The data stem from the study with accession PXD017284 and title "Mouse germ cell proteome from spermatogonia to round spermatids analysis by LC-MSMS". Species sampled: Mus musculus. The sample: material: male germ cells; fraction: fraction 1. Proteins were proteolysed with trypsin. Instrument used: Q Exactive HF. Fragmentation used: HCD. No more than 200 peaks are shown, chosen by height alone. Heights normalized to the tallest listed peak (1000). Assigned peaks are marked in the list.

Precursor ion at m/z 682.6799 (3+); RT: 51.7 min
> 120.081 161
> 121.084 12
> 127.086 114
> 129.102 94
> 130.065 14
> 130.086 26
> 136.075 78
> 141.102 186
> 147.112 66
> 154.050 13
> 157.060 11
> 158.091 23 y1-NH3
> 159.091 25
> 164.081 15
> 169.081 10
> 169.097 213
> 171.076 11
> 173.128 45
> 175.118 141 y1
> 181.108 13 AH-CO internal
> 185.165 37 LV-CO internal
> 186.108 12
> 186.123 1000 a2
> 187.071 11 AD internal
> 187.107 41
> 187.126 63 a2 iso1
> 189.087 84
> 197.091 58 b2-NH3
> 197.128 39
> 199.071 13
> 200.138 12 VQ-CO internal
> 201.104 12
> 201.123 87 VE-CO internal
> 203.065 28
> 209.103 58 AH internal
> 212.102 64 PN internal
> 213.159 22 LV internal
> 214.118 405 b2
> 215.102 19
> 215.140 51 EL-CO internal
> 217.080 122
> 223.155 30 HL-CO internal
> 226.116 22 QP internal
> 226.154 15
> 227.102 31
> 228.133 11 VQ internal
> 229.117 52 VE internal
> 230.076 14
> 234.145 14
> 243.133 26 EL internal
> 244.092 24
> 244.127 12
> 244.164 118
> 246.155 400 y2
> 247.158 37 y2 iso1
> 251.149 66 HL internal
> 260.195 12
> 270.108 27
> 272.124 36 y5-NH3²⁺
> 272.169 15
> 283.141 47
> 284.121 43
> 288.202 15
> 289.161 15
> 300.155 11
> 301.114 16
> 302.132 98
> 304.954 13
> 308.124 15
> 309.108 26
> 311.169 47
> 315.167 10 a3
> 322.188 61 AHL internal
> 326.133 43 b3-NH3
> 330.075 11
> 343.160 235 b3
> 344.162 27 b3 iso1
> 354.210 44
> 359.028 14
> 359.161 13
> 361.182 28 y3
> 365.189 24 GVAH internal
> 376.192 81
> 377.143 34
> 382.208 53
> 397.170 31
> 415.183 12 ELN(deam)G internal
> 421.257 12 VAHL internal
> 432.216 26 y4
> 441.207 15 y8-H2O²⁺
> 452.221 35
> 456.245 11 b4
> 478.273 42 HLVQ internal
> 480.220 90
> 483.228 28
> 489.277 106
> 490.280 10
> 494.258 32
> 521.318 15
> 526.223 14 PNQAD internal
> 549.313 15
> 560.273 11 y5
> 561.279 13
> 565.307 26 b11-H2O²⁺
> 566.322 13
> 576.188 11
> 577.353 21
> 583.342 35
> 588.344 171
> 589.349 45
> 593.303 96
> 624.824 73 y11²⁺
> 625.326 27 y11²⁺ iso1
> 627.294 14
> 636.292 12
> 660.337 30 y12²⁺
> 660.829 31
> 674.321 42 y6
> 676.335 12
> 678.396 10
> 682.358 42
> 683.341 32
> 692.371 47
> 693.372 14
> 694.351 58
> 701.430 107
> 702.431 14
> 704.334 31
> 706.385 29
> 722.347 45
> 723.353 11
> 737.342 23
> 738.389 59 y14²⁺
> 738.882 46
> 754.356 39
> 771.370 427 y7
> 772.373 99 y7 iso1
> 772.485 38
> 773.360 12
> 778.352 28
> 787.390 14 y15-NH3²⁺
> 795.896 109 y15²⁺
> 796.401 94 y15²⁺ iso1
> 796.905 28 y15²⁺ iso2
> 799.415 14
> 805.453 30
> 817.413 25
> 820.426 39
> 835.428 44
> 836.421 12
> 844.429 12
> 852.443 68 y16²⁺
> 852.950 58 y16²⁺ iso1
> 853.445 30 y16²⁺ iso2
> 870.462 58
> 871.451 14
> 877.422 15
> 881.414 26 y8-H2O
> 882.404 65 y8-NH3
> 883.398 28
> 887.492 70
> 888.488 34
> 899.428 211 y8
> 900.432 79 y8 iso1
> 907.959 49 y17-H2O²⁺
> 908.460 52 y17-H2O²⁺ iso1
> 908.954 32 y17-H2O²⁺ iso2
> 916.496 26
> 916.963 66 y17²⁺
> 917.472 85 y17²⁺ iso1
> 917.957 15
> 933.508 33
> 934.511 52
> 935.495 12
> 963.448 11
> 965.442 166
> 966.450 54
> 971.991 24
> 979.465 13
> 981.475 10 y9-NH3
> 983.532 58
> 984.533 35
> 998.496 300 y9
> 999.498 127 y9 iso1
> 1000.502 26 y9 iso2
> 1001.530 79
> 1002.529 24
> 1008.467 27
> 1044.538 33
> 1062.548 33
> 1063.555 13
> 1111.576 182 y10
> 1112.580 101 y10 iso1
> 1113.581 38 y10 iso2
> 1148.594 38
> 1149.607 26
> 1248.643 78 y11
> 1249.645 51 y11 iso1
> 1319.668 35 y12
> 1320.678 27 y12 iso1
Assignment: NVELN(deam)GVAHLVQPNQADAR
Confidence: probable, 95%
Modifications: deamidation on N5
Formula: C86H140N28O30
Explained intensity: 55%
Bond coverage: 16 of 18
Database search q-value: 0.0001
Taxon: Mus musculus